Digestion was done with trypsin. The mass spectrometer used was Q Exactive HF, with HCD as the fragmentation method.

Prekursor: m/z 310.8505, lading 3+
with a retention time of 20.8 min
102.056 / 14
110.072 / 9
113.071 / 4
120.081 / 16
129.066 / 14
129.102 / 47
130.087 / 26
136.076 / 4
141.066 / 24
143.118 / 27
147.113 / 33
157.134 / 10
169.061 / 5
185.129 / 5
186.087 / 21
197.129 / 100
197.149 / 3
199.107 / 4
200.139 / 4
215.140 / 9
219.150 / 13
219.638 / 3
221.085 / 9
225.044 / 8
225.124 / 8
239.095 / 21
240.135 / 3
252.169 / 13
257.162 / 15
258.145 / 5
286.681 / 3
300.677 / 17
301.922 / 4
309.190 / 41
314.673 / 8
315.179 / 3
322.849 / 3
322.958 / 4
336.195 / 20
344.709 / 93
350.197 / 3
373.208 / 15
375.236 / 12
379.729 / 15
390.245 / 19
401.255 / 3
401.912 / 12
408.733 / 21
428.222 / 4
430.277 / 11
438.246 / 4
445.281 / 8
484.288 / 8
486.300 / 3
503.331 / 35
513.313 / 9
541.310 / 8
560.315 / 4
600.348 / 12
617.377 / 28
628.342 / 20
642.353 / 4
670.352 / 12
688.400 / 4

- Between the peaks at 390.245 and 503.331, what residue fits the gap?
  Observed 113.086, residue mass 113.084, matched to leucine or isoleucine (L/I).

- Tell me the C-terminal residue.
  K, lysine.

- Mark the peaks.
  y1 +K 147.113, y3 +RS 390.245, y4 +I 503.331, y4 2+ 252.169, y5 +N 617.377, y5 2+ 309.190, y6 2+ +A 344.709, y7 2+ +L 401.255, y1-H2O 129.102, y1-NH3 130.087, y4-NH3 486.300, y5-NH3 600.348, y5-NH3 2+ 300.677, y6-NH3 2+ 336.195, b2-H2O 225.124, a1 102.056, a2 215.140, int(LA-CO) 157.134, int(LA) 185.129, int(AN) 186.087

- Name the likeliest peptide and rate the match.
  ELANIRSK (very high)

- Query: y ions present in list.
  y1, y3, y4, y5, y6 and y7.